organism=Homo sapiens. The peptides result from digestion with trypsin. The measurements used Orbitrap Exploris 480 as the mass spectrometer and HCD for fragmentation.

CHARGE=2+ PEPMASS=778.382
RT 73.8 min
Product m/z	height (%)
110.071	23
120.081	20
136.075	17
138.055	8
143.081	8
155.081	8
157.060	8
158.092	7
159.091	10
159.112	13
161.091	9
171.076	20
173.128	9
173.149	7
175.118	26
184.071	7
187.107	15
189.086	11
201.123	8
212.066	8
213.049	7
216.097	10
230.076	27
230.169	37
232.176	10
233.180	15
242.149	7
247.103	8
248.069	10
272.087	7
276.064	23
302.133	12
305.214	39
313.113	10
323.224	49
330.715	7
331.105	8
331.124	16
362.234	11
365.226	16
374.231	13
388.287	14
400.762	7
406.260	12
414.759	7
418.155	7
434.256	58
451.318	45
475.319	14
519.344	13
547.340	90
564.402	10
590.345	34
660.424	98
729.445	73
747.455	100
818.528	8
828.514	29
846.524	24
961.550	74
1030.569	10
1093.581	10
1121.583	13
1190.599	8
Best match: [+304.2071]-EILSVDC[+57.0215]STNN
Estimated probability: 99%
Modified residues: a TMTpro tag on the N-terminus and carbamidomethylation on C7
Share of listed intensity explained: 63%
Protein: Clusterin (CLU, P10909)
Protein positions: 307-317
Species: Homo sapiens
Observed mass: 1554.749 Da
Cleavage: one end was not made by the enzyme
Order not fixed by the main ion series: S8-T9
Peaks accounted for: [(159.112, "int(SV-CO)"), (161.091, "int(ST-CO)"), (171.076, "int(ST-H2O)"), (173.128, "int(LS-CO)"), (187.107, "int(SV)"), (189.086, "int(ST)"), (201.123, "int(LS)"), (216.097, "int(TN)"), (230.076, "y2-NH3"), (247.103, "y2"), (248.069, "int(C[+57.0215]S)"), (276.064, "int(DC[+57.0215])"), (302.133, "int(SVD)"), (305.214, "intact tag"), (331.124, "y3-NH3"), (406.260, "a1"), (418.155, "y4-NH3"), (434.256, "b1"), (519.344, "a2"), (547.340, "b2"), (660.424, "b3"), (729.445, "b4-H2O"), (747.455, "b4"), (818.528, "a5"), (828.514, "b5-H2O"), (846.524, "b5"), (961.550, "b6"), (1093.581, "a7"), (1121.583, "b7"), (1190.599, "b8-H2O")]